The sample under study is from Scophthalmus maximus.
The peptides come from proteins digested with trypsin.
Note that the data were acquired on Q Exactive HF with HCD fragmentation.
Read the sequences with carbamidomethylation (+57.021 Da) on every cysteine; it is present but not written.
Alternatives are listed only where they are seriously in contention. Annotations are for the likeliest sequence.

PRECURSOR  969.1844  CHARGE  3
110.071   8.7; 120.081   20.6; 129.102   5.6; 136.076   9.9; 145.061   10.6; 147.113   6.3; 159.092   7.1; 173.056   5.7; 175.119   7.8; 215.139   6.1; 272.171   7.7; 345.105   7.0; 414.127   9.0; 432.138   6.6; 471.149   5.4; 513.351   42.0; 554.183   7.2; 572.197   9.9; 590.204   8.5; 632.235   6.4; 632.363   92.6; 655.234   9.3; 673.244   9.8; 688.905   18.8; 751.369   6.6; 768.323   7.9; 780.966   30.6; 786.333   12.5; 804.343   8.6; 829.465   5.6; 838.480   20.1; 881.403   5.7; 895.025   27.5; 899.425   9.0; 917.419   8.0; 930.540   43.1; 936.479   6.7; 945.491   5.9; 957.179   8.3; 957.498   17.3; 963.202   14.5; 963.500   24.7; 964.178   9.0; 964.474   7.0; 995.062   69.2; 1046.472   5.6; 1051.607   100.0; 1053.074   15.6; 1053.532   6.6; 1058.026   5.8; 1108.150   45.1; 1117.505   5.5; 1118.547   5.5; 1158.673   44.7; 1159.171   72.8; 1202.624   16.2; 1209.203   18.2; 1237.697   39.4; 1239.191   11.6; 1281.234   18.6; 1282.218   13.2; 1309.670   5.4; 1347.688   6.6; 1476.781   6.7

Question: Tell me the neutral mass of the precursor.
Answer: 2904.531 Da; that is (m/z − 1.00728) times 3.

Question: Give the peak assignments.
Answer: 145.061 [a2] | 173.056 [b2] | 175.119 [y1] | 215.139 [int. TL] | 345.105 [b4] | 414.127 [b5-H2O] | 432.138 [b5] | 471.149 [b6-H2O] | 513.351 [y4] | 572.197 [b7-H2O] | 590.204 [b7] | 632.363 [y11++] | 673.244 [b8-H2O] | 688.905 [y12++] | 780.966 [y14++] | 786.333 [b9-H2O] | 804.343 [b9] | 829.465 [y15-H2O++] | 838.480 [y15++] | 895.025 [y16++] | 917.419 [b10] | 930.540 [y17++] | 963.500 [precursor-NH3+++] | 995.062 [y18++] | 1046.472 [b11] | 1051.607 [y19++] | 1108.150 [y20++] | 1117.505 [b12] | 1158.673 [y21++] | 1159.171 [y21++ iso1] | 1209.203 [y22++] | 1237.697 [y23++] | 1281.234 [y24++] | 1309.670 [b26++]

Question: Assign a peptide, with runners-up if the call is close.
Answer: DGN[Deamidated]GSGTTLLEALDAILPPSRPTDKPLR
Certainty: 95%

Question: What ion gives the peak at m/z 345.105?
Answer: The ion b4 accounts for m/z 345.105: the first 4 residues (DGNG), charge 1+.